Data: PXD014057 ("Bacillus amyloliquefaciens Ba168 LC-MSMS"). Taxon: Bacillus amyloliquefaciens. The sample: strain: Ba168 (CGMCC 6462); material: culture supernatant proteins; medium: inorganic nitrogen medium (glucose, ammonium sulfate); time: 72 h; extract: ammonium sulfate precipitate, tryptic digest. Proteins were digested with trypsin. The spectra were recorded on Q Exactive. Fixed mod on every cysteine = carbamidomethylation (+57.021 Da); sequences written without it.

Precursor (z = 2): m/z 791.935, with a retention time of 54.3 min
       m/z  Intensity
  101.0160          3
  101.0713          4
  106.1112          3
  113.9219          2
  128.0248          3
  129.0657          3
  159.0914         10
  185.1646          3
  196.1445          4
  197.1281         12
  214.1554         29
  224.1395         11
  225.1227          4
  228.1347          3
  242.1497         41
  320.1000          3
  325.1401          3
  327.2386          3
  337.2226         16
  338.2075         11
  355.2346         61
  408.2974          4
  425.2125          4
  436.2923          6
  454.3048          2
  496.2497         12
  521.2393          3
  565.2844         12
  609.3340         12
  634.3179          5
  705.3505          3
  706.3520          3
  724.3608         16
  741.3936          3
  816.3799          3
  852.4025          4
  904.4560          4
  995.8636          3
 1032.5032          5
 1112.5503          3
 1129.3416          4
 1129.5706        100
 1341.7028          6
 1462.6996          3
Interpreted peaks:
1129.57 y11
355.23 b3
242.15 b2
214.16 a2
337.22 b3-H2O
197.13 int. VP
565.28 y11(2+)
496.25 int. PGAAQA
338.21 b3-NH3
224.14 b2-H2O
1341.70 y13
436.29 b4-H2O
1032.50 y10
634.32 y5
101.07 a1
904.46 y8
225.12 b2-NH3
425.21 int. PGAAQ
129.07 int. GA
816.38 y7-NH3
1112.55 y11-NH3
327.24 a3
705.35 y6
521.24 y4
454.30 b4
Putative peptide: QLLVPGAAQAIDQMK [99%]
Mods: none; Molecular formula: C69H119N19O21S; Explained intensity: 80%; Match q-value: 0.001; Observed mass: 1581.855 Da; Specificity: one end was not made by the enzyme; Order not fixed by the main ion series: Q1-L2, G6-A7, A8-Q9, D12-K15